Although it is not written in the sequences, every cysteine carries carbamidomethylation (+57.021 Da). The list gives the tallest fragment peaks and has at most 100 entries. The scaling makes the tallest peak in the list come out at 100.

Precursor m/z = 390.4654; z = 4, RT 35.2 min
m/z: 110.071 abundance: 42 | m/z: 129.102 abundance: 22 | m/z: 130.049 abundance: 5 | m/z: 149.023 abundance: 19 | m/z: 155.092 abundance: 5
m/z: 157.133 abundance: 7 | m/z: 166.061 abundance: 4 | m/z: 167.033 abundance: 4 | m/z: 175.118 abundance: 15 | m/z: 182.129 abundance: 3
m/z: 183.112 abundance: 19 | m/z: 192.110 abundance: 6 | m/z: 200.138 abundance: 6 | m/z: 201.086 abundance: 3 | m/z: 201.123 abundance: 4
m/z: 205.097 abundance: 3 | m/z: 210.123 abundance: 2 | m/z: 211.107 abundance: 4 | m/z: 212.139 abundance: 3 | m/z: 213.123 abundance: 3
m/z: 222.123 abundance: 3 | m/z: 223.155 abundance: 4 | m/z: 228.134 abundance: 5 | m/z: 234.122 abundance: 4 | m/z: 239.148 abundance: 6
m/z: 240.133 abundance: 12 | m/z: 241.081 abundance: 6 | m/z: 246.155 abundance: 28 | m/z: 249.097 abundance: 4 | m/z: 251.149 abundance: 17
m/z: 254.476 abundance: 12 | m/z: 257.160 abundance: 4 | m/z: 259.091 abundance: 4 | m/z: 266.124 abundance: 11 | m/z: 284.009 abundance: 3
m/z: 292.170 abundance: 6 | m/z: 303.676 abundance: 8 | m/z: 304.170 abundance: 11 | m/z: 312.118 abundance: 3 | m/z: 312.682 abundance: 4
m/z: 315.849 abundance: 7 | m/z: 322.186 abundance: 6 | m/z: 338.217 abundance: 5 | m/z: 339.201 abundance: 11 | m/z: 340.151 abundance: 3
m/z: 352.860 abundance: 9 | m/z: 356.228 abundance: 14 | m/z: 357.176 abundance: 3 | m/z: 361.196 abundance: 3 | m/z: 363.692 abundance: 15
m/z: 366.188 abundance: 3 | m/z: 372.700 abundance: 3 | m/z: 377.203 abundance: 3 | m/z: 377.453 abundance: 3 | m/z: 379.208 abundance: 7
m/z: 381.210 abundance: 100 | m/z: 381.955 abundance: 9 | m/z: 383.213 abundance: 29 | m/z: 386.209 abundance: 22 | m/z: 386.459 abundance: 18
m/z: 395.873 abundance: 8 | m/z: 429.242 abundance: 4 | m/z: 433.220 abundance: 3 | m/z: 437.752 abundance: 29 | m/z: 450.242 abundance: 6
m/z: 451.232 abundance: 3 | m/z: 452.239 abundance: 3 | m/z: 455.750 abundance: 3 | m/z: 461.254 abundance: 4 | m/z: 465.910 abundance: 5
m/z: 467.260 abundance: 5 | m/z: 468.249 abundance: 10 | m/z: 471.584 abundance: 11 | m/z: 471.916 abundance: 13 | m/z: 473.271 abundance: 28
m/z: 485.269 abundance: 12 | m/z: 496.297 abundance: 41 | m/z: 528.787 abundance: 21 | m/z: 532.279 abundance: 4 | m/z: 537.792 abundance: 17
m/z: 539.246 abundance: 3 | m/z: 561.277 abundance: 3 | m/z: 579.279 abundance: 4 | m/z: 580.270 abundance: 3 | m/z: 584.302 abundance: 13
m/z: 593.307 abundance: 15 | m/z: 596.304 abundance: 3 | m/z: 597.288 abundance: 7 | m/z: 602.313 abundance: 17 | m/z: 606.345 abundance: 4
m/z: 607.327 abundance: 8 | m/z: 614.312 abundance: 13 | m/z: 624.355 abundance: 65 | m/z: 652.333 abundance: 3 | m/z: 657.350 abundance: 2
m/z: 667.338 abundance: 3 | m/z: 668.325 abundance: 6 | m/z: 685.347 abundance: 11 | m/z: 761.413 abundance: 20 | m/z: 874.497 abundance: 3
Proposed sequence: KQVEEALHQLHAR
Confidence in the match: 0.99
Modifications: none
Calculated mass: 1557.8376 Da
Precursor mass error: -3.3 ppm
Share of listed intensity explained: 75%
Backbone bonds with an ion: 11 of 12
Protein: 26S proteasome non-ATPase regulatory subunit 9 (PSMD9, O00233)
Location: 91-103
Taxon: Homo sapiens
Interpreted peaks: y1 (175.12) | y2 (246.16) | y3 (383.21) | y3^2+ (192.11) | y4 (496.30) | y5 (624.36) | y5^2+ (312.68) | y6 (761.41) | y6^2+ (381.21) | y6^3+ (254.48) | y7 (874.50) | y7^2+ (437.75) | y7^3+ (292.17) | y8^2+ (473.27) | y8^3+ (315.85) | y9^2+ (537.79) | y10^2+ (602.31) | b2 (257.16) | b3 (356.23) | b4 (485.27) | b5 (614.31) | b6 (685.35) | b8^2+ (468.25) | b9^2+ (532.28) | b11^2+ (657.35) | y3-NH3 (366.19) | y5-NH3 (607.33) | y5-NH3^2+ (304.17) | y6-NH3^2+ (372.70) | y7-NH3^2+ (429.24) | y9-H2O^2+ (528.79) | y10-H2O^2+ (593.31) | b2-H2O (239.15) | b2-NH3 (240.13) | b3-H2O (338.22) | b3-NH3 (339.20) | b4-H2O (467.26) | b5-H2O (596.30) | b5-NH3 (597.29) | b6-H2O (667.34) | b6-NH3 (668.33) | precursor-NH3^4+ (386.21) | internal QV-CO (200.14) | internal EA (201.09) | internal LH-CO (223.16) | internal QV (228.13) | internal EE-H2O (241.08) | internal LH (251.15) | internal EE (259.09) | internal HQ (266.12) | internal ALH (322.19) | internal QVE (357.18) | internal LHQ (379.21) | internal ALHQ (450.24) | Imm-H (110.07) | precursor-NH3^4+ M+1 (386.46)

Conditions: The sample material stems from Homo sapiens. Method used for fragmentation: HCD.